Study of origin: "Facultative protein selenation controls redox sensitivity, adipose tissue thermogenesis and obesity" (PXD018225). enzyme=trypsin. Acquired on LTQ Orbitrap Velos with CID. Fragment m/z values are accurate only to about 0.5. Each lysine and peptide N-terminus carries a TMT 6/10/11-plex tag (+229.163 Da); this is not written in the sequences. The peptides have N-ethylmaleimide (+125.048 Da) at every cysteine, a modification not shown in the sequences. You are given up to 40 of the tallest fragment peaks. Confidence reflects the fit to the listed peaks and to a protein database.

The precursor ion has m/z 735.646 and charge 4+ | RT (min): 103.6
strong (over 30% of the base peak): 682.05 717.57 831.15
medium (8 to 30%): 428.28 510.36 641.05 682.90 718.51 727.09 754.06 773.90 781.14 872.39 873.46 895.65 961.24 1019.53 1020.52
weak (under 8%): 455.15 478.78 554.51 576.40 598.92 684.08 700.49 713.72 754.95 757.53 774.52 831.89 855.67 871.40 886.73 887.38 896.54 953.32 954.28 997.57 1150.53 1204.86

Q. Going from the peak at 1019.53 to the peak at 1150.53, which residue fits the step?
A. The spacing of 131.00 matches methionine (M), whose residue mass is 131.04.

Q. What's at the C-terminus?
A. Arginine, written R.

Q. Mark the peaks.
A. y5+ at 855.67; y9++ at 682.05; y10++ at 717.57; y10+++ at 478.78; y11++ at 773.90; y12++ at 831.15; y12+++ at 554.51; y13++ at 895.65; y14++ at 961.24; y14+++ at 641.05; b2+ at 428.28; b5+ at 757.53; b6+ at 872.39; b7+ at 1019.53; b8+ at 1150.53; b11++ at 754.06; b7++ or y11-H2O+++ at 510.36; b6+ M+1 at 873.46; b7+ M+1 at 1020.52

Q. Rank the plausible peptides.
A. VVSLEDFMENLAPSHWPPEKR
Estimated confidence: 99%

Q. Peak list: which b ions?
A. b2, b5, b6, b7, b8 and b11.

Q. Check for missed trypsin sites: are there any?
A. Total missed: 1 (after K20).

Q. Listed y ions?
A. y5, y9, y10, y11, y12, y13 and y14.